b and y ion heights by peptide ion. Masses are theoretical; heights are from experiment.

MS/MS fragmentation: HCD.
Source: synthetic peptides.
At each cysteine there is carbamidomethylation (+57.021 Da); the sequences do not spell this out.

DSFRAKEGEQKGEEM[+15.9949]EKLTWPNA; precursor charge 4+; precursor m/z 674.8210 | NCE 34
203.066(8%) = b2;
204.098(25%) = y2;
289.140(3%) = b5++;
301.151(100%) = y3;
417.709(14%) = b7++;
445.221(3%) = b12+++;
446.220(5%) = b8++;
488.236(5%) = b13+++;
506.236(12%) = b4;
510.741(9%) = b9++;
553.271(5%) = y9++;
574.770(16%) = b10++;
577.273(19%) = b5;
588.278(17%) = y5;
638.818(61%) = b11++;
665.974(14%) = b17+++;
667.328(19%) = b12++;
703.669(19%) = b18+++;
705.368(20%) = b6;
707.337(9%) = y18+++;
731.850(15%) = b13++;
737.351(32%) = b19+++;
796.371(25%) = b14++;
799.378(25%) = b20+++;
834.410(15%) = b7;
869.889(8%) = b15++;
903.422(8%) = y15++;
934.410(23%) = b16++;
998.457(15%) = b17++;
1020.474(16%) = b9;
1105.535(8%) = y9;
1148.533(7%) = b10

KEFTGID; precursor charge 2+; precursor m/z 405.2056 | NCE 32
134.045(100%) = y1;
247.129(4%) = y2;
258.145(14%) = b2;
405.213(14%) = b3;
506.261(3%) = b4;
563.282(51%) = b5;
676.366(11%) = b6

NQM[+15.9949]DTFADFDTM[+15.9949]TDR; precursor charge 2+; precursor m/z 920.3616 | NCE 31
175.119(28%) = y1;
243.109(70%) = b2;
290.146(9%) = y2;
390.144(7%) = b3;
391.194(16%) = y3;
505.171(20%) = b4;
606.219(8%) = b5;
639.277(40%) = y5;
754.304(32%) = y6;
901.372(52%) = y7;
1016.399(92%) = y8;
1087.436(100%) = y9;
1234.505(56%) = y10;
1335.552(25%) = y11;
1450.579(37%) = y12;
1597.615(17%) = y13

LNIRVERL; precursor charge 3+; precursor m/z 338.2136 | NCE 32
132.102(12%) = y1;
228.134(8%) = b2;
288.203(18%) = y2;
336.711(70%) = y5++;
393.253(35%) = y6++;
417.246(20%) = y3;
450.275(100%) = y7++;
516.314(45%) = y4

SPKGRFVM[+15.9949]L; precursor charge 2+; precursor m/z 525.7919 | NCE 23
132.102(1%) = y1;
185.092(14%) = b2;
279.137(16%) = y2;
313.187(9%) = b3;
378.206(2%) = y3;
386.727(4%) = b7++;
433.749(100%) = y7++;
460.245(53%) = b8++;
482.276(33%) = y8++;
738.397(34%) = y6;
772.446(16%) = b7;
866.492(25%) = y7;
963.544(2%) = y8

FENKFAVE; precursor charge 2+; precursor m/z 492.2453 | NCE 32
148.060(100%) = y1;
247.129(30%) = y2;
277.118(35%) = b2;
369.184(6%) = b6++;
391.161(9%) = b3;
465.234(5%) = y4;
519.256(24%) = b4;
593.329(13%) = y5;
666.325(17%) = b5;
707.372(27%) = y6;
737.362(73%) = b6;
836.430(21%) = b7

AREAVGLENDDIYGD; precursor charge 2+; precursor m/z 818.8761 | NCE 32
134.045(5%) = y1;
191.066(9%) = y2;
228.146(2%) = b2;
354.130(28%) = y3;
357.188(3%) = b3;
428.225(8%) = b4;
470.746(1%) = b9++;
527.294(23%) = b5;
584.315(8%) = b6;
585.773(6%) = b11++;
697.399(21%) = b7;
826.442(17%) = b8;
940.485(4%) = b9;
1055.512(8%) = b10;
1170.539(100%) = b11;
1283.623(34%) = b12;
1446.686(2%) = b13

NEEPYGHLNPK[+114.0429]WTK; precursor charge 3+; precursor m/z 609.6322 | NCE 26
147.113(4%) = y1;
244.093(24%) = b2;
248.160(2%) = y2;
373.135(14%) = b3;
434.240(2%) = y3;
444.240(1%) = y6++;
679.354(7%) = y10++;
727.881(100%) = y11++;
773.430(9%) = y5;
792.402(30%) = y12++;
856.923(6%) = y13++;
887.473(5%) = y6;
1000.557(3%) = y7;
1194.638(2%) = y9

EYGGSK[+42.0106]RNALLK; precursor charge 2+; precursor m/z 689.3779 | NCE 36
147.113(100%) = y1;
260.197(63%) = y2;
293.113(12%) = b2;
373.281(10%) = y3;
503.241(18%) = b9++;
514.814(4%) = y9++;
543.325(16%) = y10++;
558.361(3%) = y5;
624.857(17%) = y11++;
714.462(7%) = y6;
820.395(8%) = b7;
884.568(7%) = y7;
934.438(7%) = b8;
971.600(8%) = y8;
1005.475(45%) = b9;
1028.621(15%) = y9;
1085.643(78%) = y10;
1118.559(62%) = b10;
1231.643(30%) = b11;
1248.706(8%) = y11